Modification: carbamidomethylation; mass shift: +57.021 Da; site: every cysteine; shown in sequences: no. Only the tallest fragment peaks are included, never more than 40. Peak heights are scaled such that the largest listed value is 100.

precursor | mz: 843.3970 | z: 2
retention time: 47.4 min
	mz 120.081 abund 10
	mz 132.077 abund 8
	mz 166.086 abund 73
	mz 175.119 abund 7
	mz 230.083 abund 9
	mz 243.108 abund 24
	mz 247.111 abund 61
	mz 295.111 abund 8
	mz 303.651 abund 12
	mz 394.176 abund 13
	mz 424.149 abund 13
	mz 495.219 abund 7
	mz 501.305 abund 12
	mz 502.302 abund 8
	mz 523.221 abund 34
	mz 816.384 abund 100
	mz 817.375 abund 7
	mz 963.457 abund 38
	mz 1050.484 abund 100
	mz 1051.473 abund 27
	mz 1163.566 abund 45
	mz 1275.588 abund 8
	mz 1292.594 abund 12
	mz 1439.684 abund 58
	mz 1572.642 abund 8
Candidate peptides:
* VM[Oxidation]FEISFPNEETAR 99%
Mods: oxidation on M2; Molecular formula: C74H112N18O25S; Monoisotopic mass: 1684.7767 Da; Error: +1.6 ppm; Share of listed intensity explained: 70%; Bond coverage: 7 of 13; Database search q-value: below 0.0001; Protein match: Large ribosomal subunit protein uL16 (rplP, A0A9R0U645); Protein positions: 102-115; Measured neutral mass: 1684.779 Da; Stretches of unproven order: V1-M2, P8-A13
Peak assignments: y(7) = 816.38; y(9) = 1050.48; b(2) = 247.11; y(12) = 1439.68; y(10) = 1163.57; y(8) = 963.46; b(4) = 523.22; b(3) = 394.18; y(11) = 1292.59; imm(F) = 120.08; internal M[Oxidation]F = 295.11; y(11)-NH3 = 1275.59; y(1) = 175.12

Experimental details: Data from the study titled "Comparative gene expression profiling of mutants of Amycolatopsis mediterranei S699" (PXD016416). Sample from Amycolatopsis mediterranei S699. enzyme=trypsin. Spectrometer: Q Exactive.